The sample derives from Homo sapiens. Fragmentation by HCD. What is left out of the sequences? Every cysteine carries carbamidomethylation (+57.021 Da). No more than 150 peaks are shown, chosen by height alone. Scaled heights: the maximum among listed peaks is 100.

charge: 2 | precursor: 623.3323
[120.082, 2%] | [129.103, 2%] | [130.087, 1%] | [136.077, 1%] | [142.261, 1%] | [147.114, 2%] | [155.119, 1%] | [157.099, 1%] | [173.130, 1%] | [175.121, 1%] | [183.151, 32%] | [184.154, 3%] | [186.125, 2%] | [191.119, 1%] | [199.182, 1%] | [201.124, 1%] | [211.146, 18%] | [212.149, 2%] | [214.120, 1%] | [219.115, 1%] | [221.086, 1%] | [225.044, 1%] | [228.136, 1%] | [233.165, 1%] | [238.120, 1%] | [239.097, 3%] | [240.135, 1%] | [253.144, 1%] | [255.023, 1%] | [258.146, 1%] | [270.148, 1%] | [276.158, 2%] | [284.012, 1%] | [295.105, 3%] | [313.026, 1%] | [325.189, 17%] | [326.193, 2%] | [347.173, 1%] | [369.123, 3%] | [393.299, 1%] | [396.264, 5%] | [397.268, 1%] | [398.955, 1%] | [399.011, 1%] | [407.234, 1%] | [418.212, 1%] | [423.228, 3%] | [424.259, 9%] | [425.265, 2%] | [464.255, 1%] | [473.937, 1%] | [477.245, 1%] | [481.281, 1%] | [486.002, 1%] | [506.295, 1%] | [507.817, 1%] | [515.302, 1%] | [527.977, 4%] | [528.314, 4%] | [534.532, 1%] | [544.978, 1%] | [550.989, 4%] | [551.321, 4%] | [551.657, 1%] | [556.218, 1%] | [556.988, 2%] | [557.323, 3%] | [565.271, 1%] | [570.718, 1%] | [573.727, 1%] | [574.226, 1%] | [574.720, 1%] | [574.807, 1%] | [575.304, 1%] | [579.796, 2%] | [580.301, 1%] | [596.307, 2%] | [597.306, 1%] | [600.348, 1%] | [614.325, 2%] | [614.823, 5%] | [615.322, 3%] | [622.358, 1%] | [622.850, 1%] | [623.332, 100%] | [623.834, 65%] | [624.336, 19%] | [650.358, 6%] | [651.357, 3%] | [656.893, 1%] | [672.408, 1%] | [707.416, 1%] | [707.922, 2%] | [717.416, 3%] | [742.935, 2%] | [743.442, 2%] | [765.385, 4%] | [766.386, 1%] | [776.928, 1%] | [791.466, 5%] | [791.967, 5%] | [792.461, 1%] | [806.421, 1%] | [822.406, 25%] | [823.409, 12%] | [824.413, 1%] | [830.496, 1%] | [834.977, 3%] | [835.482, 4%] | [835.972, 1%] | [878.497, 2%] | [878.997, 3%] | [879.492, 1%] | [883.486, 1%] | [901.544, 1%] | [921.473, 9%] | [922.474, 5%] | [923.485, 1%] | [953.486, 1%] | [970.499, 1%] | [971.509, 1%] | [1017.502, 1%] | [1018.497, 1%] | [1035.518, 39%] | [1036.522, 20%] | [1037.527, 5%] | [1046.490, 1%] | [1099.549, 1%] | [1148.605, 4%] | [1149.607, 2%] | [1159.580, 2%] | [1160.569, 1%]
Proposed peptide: PINVGDGGLFEK, very high
PTMs: none | Chemical formula: C56H88N14O18 | Theoretical neutral mass: 1244.6401 Da | Precursor error: +8.0 ppm | Matched intensity: 82% | Bond coverage: 9 of 11 | From protein: Ciliary neurotrophic factor (CNTF, P26441)
Annotated peaks: 120.082 -> immonium F, 129.103 -> y1-18, 130.087 -> y1-17, 147.114 -> y1, 157.099 -> VG internal, 183.151 -> a2, 184.154 -> a2 isotope, 186.125 -> NV-28 internal, 211.146 -> b2, 212.149 -> b2 isotope, 214.120 -> NV internal, 228.136 -> IN internal, 258.146 -> y2-18, 276.158 -> y2, 325.189 -> b3, 326.193 -> b3 isotope, 396.264 -> a4, 397.268 -> a4 isotope, 407.234 -> b4-17, 423.228 -> y3, 424.259 -> b4, 425.265 -> b4 isotope, 464.255 -> b5-17, 481.281 -> b5, 574.807 -> y11^2, 575.304 -> y11^2 isotope, 596.307 -> b6, 597.306 -> b6 isotope, 614.325 -> parent-18^2, 614.823 -> parent-17^2, 615.322 -> parent-17^2 isotope, 623.332 -> parent^2, 623.834 -> parent^2 isotope, 624.336 -> parent^2 2nd isotope, 650.358 -> y6, 651.357 -> y6 isotope, 765.385 -> y7, 766.386 -> y7 isotope, 822.406 -> y8, 823.409 -> y8 isotope, 824.413 -> y8 2nd isotope, 921.473 -> y9, 922.474 -> y9 isotope, 923.485 -> y9 2nd isotope, 953.486 -> b10-17, 970.499 -> b10, 971.509 -> b10 isotope, 1017.502 -> y10-18, 1018.497 -> y10-17, 1035.518 -> y10, 1036.522 -> y10 isotope, 1037.527 -> y10 2nd isotope, 1099.549 -> b11, 1148.605 -> y11, 1149.607 -> y11 isotope